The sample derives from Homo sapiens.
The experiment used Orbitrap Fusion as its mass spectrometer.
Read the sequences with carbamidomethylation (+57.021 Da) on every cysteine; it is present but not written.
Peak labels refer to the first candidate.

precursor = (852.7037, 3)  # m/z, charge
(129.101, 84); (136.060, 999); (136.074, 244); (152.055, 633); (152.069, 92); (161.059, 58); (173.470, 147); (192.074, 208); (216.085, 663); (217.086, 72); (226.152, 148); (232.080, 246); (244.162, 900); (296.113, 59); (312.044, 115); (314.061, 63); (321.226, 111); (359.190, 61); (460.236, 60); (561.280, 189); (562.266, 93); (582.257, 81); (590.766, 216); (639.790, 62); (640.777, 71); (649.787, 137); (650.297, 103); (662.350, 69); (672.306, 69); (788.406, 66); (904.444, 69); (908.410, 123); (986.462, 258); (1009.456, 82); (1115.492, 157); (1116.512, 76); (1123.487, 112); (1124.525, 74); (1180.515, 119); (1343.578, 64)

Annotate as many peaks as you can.
- y2 +PK, 244.162
- y3 +D, 359.190
- y4 +T, 460.236
- y5 +T, 561.280
- y7 +NL, 788.406
- b2 +KP, 226.152
- b6, 662.350
- b8 +MD, 908.410
- b9 +T, 1009.456
- b10 +N, 1123.487
- b10^2+, 562.266
- b11 +G, 1180.515
- b11^2+, 590.766
- b12 +Y, 1343.578
- b12^2+, 672.306
- y1-H2O, 129.101
- y9-H3PO4, 986.462
- y10-H3PO4, 1115.492
- y11-H3PO4^2+, 639.790
- b3-H2O, 321.226
- b11-NH3^2+, 582.257
- immonium Y, 136.074
- y10-H3PO4 isotope, 1116.512

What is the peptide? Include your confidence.
KPLHADMDTNGYET[Phospho]DNLTTDPK
Assignment confidence: almost certain, 98%
Competing matches: nothing close

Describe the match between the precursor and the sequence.
That is an error of +0.2 ppm, since the calculated m/z is 852.7035.